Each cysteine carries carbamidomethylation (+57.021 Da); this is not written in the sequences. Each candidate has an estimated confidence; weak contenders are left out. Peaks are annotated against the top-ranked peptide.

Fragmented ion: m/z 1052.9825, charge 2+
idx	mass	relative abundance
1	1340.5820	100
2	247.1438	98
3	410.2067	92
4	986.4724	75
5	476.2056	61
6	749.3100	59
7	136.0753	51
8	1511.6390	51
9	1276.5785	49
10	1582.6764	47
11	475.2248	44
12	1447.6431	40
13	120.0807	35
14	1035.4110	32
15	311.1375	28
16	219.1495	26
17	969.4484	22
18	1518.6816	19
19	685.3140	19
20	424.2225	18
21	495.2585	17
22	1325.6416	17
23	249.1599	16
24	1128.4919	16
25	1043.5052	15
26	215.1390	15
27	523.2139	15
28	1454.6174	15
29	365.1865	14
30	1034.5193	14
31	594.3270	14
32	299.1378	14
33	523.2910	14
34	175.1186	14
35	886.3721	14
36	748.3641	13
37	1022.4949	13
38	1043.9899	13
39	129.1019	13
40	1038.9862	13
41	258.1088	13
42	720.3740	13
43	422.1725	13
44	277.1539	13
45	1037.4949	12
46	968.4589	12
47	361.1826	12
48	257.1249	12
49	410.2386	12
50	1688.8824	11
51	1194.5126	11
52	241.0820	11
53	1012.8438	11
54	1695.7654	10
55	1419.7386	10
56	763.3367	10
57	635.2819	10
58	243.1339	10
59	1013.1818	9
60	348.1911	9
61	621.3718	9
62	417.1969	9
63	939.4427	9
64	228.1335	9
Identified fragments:
* 422.17 = y3 +M[+15.9949]QQ
* 523.21 = y4 +T
* 749.31 = y6 +PE
* 886.37 = y7 +H
* 1128.49 = y9 +IE
* 1340.58 = y11 +PD
* 1454.62 = y12 +N
* 1511.64 = y13 +G
* 1582.68 = y14 +A
* 1695.77 = y15 +L
* 247.14 = b2 +VF
* 410.21 = b3 +Y
* 523.29 = b4 +L
* 594.33 = b5 +A
* 257.12 = y2-H2O
* 258.11 = y2-NH3
* 685.31 = y6-CH4SO
* 1276.58 = y11-CH4SO
* 1447.64 = y13-CH4SO
* 1518.68 = y14-CH4SO
* 748.36 = b7-NH3
* 219.15 = a2
* 215.14 = int IE-CO
* 243.13 = int IE
* 249.16 = int YL-CO
* 277.15 = int YL
* 311.14 = int FY
* 348.19 = int YLA
* 424.22 = int FYL
* 495.26 = int FYLA
* 120.08 = imm. F
* 136.08 = imm. Y
Interpretation: VFYLAGNPDIEHPETM[+15.9949]QQ (firm, 99%)
Modified residues: oxidation on M16 | Theoretical neutral mass: 2103.9572 Da | Explained intensity: 63% | Measured neutral mass: 2103.950 Da | Stretches of unproven order: V1-F2, P8-D9, I10-E11, P13-E14, M16-Q18

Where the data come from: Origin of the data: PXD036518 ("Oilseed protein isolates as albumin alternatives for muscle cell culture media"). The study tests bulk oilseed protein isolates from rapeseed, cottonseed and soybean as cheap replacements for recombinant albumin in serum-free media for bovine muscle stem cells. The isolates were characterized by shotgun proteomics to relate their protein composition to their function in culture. enzyme=trypsin. MS instrument: Orbitrap Exploris 480 | fragmentation: HCD.